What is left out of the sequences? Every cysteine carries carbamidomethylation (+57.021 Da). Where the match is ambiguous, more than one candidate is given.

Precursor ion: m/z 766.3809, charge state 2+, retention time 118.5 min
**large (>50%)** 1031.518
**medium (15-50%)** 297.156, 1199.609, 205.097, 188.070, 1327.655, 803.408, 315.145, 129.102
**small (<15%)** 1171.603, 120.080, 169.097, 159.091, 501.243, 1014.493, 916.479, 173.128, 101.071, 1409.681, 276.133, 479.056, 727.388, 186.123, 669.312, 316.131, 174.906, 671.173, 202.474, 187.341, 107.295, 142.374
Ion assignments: 205.097 [y1]; 501.243 [y4]; 803.408 [b7]; 916.479 [b8]; 1031.518 [b9]; 1199.609 [b11]; 1327.655 [b12]; 315.145 [y2-18]; 316.131 [y2-17]; 1014.493 [b9-17]; 1171.603 [a11]; 169.097 [PA internal]; 297.156 [PAQ internal]; 101.071 [Imm-Q]; 120.080 [Imm-F]; 159.091 [Imm-W]
Suggested sequence: RALEAFDLDPAQW (90%)
Molecular formula: C70H102N18O21
Matched intensity: 72%
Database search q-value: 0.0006
From protein: Serine hydroxymethyltransferase, mitochondrial (SHMT2, P34897)
Measured neutral mass: 1530.747 Da
Cleavage: one end was not made by the enzyme
Residues whose order the peaks leave open: R1-D7, P10-A11

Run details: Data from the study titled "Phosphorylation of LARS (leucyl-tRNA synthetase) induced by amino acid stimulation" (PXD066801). Origin (species): Homo sapiens. The study asks which post-translational modifications leucyl-tRNA synthetase (LARS) acquires when cells are stimulated with amino acids, linked to its lysosomal, mTORC1-activating role. FLAG-tagged LARS expressed in HEK293T cells was affinity-purified after 24 h amino acid starvation or after 1 h amino acid restimulation, and the LARS gel band was analysed for phosphorylation. Sample details: strain: HEK293T; material: cells; genotype: overexpression of FLAG-tagged LARS; extract: anti-FLAG affinity purification, in-gel digest of LARS band. The proteins underwent trypsin digestion. The peptides were measured on Orbitrap Eclipse.